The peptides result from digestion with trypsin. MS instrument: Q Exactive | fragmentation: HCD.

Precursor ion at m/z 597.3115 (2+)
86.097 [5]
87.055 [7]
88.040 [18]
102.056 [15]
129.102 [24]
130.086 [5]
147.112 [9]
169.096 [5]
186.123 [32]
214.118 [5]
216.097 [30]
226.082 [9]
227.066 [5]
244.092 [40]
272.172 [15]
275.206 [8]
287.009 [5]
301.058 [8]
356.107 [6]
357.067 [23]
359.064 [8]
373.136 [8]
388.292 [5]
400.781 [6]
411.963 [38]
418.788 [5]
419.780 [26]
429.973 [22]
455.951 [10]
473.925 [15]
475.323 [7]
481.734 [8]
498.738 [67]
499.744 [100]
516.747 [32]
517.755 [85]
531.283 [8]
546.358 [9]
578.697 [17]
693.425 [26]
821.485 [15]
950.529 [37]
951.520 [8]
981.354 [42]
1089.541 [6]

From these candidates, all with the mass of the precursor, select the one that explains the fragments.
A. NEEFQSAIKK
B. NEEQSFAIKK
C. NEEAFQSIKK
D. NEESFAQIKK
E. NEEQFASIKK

Chosen: E (NEEQFASIKK).

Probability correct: 0.99
Peak identities:
| m/z | ion |
|---|---|
| 86.097 | Imm-L/I |
| 87.055 | a1+ |
| 102.056 | Imm-E |
| 129.102 | y1-H2O+ |
| 130.086 | y1-NH3+ |
| 147.112 | y1+ |
| 216.097 | a2+ |
| 226.082 | b2-H2O+ |
| 227.066 | b2-NH3+ |
| 244.092 | b2+ |
| 275.206 | y2+ |
| 356.107 | b3-NH3+ |
| 373.136 | b3+ |
| 388.292 | y3+ |
| 475.323 | y4+ |
| 531.283 | y9-H2O++ |
| 546.358 | y5+ |
| 693.425 | y6+ |
| 821.485 | y7+ |
| 950.529 | y8+ |